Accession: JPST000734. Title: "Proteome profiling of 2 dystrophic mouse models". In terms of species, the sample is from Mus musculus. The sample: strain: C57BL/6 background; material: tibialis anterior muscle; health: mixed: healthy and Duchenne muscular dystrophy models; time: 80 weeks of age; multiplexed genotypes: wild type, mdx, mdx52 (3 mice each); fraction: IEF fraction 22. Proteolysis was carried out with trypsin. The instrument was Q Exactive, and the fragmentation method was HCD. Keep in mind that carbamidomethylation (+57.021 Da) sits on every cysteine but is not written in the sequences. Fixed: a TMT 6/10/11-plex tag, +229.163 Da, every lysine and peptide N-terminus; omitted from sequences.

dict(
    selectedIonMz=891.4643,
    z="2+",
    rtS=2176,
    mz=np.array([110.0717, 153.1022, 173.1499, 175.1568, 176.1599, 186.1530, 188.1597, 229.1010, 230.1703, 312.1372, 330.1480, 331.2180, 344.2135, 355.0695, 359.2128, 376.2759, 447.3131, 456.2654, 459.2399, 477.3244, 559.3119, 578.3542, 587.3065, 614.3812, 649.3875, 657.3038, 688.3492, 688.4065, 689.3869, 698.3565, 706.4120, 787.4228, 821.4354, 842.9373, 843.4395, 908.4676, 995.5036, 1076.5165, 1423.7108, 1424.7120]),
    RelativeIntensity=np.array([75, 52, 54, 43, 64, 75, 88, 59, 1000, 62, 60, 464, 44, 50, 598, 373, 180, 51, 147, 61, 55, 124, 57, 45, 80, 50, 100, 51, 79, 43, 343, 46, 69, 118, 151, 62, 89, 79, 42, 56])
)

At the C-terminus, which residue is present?
Lysine [K].

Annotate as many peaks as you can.
376.2759: y1 +K | 447.3131: y2 +A | 578.3542: y3 +M | 706.4120: y4 +Q | 821.4354: y5 +D | 908.4676: y6 +S | 995.5036: y7 +S | 1423.7108: y11 | 359.2128: b1 +E | 456.2654: b2 +P | 587.3065: b3 +M | 688.3492: b4 +T | 787.4228: b5 +V | 1076.5165: b8 +SSD | 688.4065: y4-H2O | 689.3869: y4-NH3 | 331.2180: a1 | 559.3119: a3 | 229.1010: internal-PM | 312.1372: internal-PMT-H2O | 330.1480: internal-PMT | 230.1703: whole tag | 1424.7120: y11 13C

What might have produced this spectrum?
* EPMTVSSDQMAK	99%

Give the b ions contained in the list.
b1, b2, b3, b4, b5 and b8.

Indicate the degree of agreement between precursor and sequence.
Theoretical m/z 891.4625; mass error +2.0 ppm.

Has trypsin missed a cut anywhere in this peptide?
No site was missed.